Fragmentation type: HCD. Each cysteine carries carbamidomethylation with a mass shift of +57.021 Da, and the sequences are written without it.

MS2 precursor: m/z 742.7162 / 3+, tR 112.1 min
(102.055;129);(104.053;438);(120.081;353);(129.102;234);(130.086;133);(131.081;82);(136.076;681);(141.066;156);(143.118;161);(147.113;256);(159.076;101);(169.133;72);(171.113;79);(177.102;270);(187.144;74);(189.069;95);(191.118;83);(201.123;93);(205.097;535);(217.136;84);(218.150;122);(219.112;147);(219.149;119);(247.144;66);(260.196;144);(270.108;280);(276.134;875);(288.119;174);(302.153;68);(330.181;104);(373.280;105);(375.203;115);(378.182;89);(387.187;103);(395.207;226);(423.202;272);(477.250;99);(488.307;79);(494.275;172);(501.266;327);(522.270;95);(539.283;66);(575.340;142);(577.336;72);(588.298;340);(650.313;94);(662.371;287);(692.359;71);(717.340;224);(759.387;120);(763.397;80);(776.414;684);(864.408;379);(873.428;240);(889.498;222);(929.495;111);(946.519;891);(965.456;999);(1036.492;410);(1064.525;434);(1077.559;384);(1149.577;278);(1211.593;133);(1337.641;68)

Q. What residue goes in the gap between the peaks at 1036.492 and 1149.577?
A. A difference of 113.085 is observed; it matches leucine or isoleucine (L/I), residue mass 113.084.

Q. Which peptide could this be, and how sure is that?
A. GTEVADKTAYLMGLNSSDLLK, confident, 99%

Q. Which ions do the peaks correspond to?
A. y1 (147.113), y2 (260.196), y3 (373.280), y3++ (187.144), y4 (488.307), y5 (575.340), y6 (662.371), y7 (776.414), y8 (889.498), y9 (946.519), y10 (1077.559), y10++ (539.283), y14++ (763.397), b2 (159.076), b3 (288.119), b4 (387.187), b9 (873.428), b10 (1036.492), b11 (1149.577), b13 (1337.641), y1-H2O (129.102), y1-NH3 (130.086), y7-NH3 (759.387), y9-NH3 (929.495), b2-H2O (141.066), b3-H2O (270.108), a2 (131.081), int. VA-CO (143.118), int. VA (171.113), int. MG (189.069), int. LMG (302.153), immonium E (102.055), immonium M (104.053), immonium Y (136.076)

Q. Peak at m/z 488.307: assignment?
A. It is y4 at m/z 488.307: the last 4 residues (DLLK), charge 1+.

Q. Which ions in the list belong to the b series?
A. b2, b3, b4, b9, b10, b11 and b13.

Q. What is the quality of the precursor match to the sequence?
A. Referenced to the computed m/z of 742.7156, the error is +0.8 ppm.

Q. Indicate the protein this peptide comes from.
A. Myosin-3 (MYH3, P11055), residues 378 to 398.